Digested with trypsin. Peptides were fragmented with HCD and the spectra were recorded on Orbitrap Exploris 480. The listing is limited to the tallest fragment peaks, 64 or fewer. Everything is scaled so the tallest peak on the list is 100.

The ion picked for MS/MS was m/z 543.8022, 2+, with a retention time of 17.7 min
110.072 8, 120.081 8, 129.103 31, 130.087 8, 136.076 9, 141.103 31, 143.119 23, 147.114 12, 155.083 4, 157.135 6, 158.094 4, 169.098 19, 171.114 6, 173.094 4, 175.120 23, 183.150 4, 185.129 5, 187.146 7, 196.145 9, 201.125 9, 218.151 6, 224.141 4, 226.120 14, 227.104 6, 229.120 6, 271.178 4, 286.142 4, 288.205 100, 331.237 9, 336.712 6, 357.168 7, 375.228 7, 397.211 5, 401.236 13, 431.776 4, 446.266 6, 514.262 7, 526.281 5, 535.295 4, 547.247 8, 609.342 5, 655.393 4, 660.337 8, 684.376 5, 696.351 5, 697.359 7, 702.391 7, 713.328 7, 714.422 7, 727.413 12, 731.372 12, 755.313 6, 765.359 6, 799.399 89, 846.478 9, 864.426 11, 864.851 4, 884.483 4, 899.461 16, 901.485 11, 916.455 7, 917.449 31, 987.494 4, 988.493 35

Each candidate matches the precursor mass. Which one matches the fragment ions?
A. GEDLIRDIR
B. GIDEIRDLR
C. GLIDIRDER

(B)

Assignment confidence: 99%
Matched peaks:
mz,ion
175.120,y1
288.205,y2
336.712,y5²⁺
401.236,y6²⁺
171.114,b2
286.142,b3
684.376,b6
799.399,b7
158.094,y1-NH3
271.178,y2-NH3
655.393,y5-NH3
899.461,y7-NH3
143.119,a2
514.262,internal DEIR